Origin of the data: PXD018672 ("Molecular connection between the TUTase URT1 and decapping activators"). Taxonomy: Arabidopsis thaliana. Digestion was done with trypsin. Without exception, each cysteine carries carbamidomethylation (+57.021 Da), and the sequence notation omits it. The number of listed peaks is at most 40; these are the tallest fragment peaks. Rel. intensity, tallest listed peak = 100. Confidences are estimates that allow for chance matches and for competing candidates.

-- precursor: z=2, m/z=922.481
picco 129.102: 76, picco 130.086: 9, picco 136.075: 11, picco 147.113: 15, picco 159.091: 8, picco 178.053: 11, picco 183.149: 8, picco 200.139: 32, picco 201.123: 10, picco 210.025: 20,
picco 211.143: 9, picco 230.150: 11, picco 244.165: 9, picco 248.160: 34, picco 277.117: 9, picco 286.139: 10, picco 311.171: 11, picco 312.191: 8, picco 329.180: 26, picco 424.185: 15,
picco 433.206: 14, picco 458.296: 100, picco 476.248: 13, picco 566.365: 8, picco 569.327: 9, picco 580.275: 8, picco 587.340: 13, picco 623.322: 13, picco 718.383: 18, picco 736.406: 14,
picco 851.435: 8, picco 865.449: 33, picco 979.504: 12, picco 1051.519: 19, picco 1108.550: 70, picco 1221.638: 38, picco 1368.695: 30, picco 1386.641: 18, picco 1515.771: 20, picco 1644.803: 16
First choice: AKEFFLGWFMEPLTK
Posterior probability: 0.99
Mods: none
Molecular formula: C91H130N18O21S
Share of listed intensity explained: 87%
Fragment annotation:
mz,ion
458.296,y(4)
129.102,y(1)-H2O
1108.550,y(9)
1221.638,y(10)
248.160,y(2)
865.449,y(7)
200.139,b(2)
1368.695,y(11)
329.180,b(3)
1515.771,y(12)
1051.519,y(8)
718.383,y(6)
1386.641,b(11)
1644.803,y(13)
147.113,y(1)
424.185,internal EFF
736.406,b(6)
476.248,b(4)
587.340,y(5)
623.322,b(5)
979.504,b(8)
311.171,b(3)-H2O
230.150,y(2)-H2O
277.117,internal EF
130.086,y(1)-NH3
569.327,y(5)-H2O
211.143,internal PL
183.149,internal PL-CO
159.091,immonium W
312.191,internal PLT